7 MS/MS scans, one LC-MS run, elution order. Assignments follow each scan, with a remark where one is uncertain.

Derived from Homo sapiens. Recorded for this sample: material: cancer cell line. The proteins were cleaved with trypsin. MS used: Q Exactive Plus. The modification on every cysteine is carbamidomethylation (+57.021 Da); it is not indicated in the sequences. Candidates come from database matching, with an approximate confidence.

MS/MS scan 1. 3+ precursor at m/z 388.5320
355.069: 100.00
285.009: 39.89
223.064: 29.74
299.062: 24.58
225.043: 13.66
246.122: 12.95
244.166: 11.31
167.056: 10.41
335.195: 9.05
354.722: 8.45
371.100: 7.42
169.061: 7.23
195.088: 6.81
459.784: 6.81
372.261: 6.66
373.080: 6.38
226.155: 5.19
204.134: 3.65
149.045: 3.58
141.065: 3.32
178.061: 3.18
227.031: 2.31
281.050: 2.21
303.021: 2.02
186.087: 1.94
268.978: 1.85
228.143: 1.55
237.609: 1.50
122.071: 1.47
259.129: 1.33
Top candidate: QGQTS[+79.9663]PIKPK 0.70; else QGQT[+79.9663]SPIKPK 0.15
Fragment matches for the leading candidate: 169.061 b2-NH3; 186.087 b2; 226.155 y2-H2O; 244.166 y2; 372.261 y3

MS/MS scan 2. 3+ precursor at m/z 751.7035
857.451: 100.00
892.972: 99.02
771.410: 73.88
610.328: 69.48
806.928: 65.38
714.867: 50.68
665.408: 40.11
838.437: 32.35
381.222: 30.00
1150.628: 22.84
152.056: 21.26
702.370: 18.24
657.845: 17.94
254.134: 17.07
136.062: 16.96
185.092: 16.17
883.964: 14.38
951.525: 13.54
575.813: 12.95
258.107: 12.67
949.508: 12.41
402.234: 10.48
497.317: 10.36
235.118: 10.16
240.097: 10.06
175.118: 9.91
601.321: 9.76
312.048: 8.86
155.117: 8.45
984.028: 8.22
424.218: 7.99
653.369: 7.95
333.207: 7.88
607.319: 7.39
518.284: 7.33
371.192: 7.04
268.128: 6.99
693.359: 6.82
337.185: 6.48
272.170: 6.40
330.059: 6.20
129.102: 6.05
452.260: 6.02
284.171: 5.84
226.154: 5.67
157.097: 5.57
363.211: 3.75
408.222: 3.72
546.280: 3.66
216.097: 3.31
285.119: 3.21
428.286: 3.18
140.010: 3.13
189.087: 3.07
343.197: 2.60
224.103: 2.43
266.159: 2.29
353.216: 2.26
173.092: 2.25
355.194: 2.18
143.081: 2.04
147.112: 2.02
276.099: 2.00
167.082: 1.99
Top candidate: TSS[+79.9663]IATALNTSGAGGSRPAQAVR 0.85; else something unlisted 0.15
Chemical formula: C88H154N31O36P
Explained intensity: 49%
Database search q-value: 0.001
Fragment matches: 173.092 int AT; 175.118 y1; 189.087 b2; 216.097 int NT; 258.107 b3-H3PO4; 371.192 b4-H3PO4; 607.319 y13^2+; 657.845 y14^2+; 714.867 y15^2+; 771.410 y16^2+; 806.928 y17^2+; 857.451 y18^2+; 883.964 y19-H2O^2+; 892.972 y19^2+; 949.508 y20^2+; 984.028 y21-H3PO4^2+

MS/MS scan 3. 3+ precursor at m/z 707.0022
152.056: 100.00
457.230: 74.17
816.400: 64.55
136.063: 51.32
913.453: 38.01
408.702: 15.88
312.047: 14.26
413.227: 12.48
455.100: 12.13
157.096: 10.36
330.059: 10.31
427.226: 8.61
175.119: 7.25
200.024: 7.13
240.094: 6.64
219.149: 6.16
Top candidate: S[+79.9663]PFEIISPPASPPEMVGQR 0.35; else SPFEIIS[+79.9663]PPASPPEMVGQR 0.20; else something unlisted 0.45
Fragment matches for the leading candidate: 157.096 int VG; 175.119 y1; 408.702 y7^2+; 457.230 y8^2+; 816.400 y7; 913.453 y8

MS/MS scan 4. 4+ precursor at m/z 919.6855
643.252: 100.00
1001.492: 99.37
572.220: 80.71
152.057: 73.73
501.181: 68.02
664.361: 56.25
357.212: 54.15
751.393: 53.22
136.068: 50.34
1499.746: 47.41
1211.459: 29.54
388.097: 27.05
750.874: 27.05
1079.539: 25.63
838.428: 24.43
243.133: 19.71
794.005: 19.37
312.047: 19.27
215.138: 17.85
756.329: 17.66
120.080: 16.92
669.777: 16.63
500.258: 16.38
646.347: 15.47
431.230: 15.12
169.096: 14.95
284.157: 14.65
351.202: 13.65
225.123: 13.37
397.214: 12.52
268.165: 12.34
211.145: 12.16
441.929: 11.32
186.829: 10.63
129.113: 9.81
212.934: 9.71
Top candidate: KLDDQS[+79.9663]EDEALELEGPLITPGSGSIYSSPGLYSK 0.80; else KLDDQSEDEALELEGPLIT[+79.9663]PGSGSIYSSPGLYSK 0.10
Fragment matches for the leading candidate: 268.165 int GPL; 284.157 y5^2+; 357.212 b3; 397.214 y3; 431.230 int PGLY; 646.347 y6-H2O; 664.361 y6; 751.393 y7; 838.428 y8; 1001.492 y9; 1211.459 b10; 1499.746 y15

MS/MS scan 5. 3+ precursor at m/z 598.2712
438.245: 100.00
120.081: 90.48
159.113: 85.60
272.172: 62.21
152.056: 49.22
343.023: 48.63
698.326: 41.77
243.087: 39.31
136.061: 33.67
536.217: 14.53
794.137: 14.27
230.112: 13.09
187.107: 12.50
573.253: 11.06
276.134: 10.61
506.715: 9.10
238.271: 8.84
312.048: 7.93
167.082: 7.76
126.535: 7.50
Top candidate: SVFTSSLFQMEPS[+79.9663]PR 0.90
Chemical formula: C76H118N19O27PS
Explained intensity: 63%
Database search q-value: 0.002
Fragment matches: 120.081 immonium F; 159.113 a2; 187.107 b2; 272.172 y2; 276.134 int FQ; 438.245 y4-H3PO4; 536.217 y4; 698.326 y6-H3PO4

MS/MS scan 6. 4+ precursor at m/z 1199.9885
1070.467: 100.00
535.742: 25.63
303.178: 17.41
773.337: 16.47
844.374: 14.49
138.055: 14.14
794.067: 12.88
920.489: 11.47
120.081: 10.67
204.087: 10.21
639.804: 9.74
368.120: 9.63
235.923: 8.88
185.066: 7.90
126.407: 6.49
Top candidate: DDECES[+79.9663]DAENEQNHDPNVEEFLQQQDTAVIFPEAPEEDQR 0.40; else DDECESDAENEQNHDPNVEEFLQQQDT[+79.9663]AVIFPEAPEEDQR 0.20; else something unlisted 0.40
Fragment matches for the leading candidate: 120.081 immonium F; 303.178 y2; 535.742 y9^2+; 773.337 y6; 844.374 y7; 1070.467 y9

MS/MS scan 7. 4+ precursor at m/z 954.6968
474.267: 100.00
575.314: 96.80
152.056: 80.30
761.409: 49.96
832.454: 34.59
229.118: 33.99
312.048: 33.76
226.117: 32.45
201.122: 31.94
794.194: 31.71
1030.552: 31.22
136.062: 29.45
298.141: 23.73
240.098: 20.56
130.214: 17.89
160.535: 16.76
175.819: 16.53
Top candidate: DISAQEGASPASLMAMGTTSPQLSLSSS[+79.9663]PTASVTPTTR 0.15; else DISAQEGAS[+79.9663]PASLMAMGTTSPQLSLSSSPTASVTPTTR 0.15; else DISAQEGASPASLMAMGTTS[+79.9663]PQLSLSSSPTASVTPTTR 0.05; else DIS[+79.9663]AQEGASPASLMAMGTTSPQLSLSSSPTASVTPTTR 0.05; else something unlisted 0.60
Fragment matches for the leading candidate: 201.122 a2; 226.117 int PQ; 229.118 b2; 298.141 b3-H2O; 474.267 y4; 575.314 y5; 761.409 y7; 832.454 y8; 1030.552 y10